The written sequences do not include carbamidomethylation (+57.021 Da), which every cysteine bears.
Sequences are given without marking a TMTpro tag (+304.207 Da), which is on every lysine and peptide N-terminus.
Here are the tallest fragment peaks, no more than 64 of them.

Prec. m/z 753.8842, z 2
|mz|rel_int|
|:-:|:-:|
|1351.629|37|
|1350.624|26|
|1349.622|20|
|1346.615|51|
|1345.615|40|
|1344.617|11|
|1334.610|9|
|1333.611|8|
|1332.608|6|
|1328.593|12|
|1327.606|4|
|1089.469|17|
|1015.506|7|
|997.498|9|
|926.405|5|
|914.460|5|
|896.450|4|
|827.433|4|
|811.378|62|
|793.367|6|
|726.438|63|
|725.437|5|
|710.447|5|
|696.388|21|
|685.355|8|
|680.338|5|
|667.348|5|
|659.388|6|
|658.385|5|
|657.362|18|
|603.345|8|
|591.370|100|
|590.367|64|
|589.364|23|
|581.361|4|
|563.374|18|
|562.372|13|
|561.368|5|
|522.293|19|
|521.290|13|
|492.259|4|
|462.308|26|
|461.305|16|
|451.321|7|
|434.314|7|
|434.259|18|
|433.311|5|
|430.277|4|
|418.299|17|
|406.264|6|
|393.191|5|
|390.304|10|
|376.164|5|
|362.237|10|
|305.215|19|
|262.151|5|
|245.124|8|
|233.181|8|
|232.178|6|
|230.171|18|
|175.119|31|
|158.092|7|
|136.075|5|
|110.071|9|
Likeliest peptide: IYDMSTVMSR, 99%
Modified residues: only the fixed ones; Precursor error: -0.3 ppm; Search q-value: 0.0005; Source protein: Splicing factor 3B subunit 2 (SF3B2, Q13435); Residues: 805-814; Protein's organism: Homo sapiens; Precursor neutral mass: 1505.754 Da; Termini: one end was not made by the enzyme; Residues the ladder does not order: none
Ions assigned: 175.12 is y1 +R, 262.15 is y2 +S, 393.19 is y3 +M, 492.26 is y4 +V, 680.34 is y6 +ST, 811.38 is y7 +M, 926.41 is y8 +D, 1089.47 is y9 +Y, 418.30 is b1 +I, 581.36 is b2 +Y, 696.39 is b3 +D, 827.43 is b4 +M, 914.46 is b5 +S, 1015.51 is b6 +T, 158.09 is y1-NH3, 245.12 is y2-NH3, 376.16 is y3-NH3, 793.37 is y7-H2O, 896.45 is b5-H2O, 997.50 is b6-H2O, 390.30 is a1, 136.08 is immonium Y, 305.22 is cleaved tag

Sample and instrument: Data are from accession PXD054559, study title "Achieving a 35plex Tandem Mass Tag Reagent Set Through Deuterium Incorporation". This one is from Homo sapiens. Sample details: material: cells. The proteins had been digested by trypsin. MS/MS fragmentation: HCD.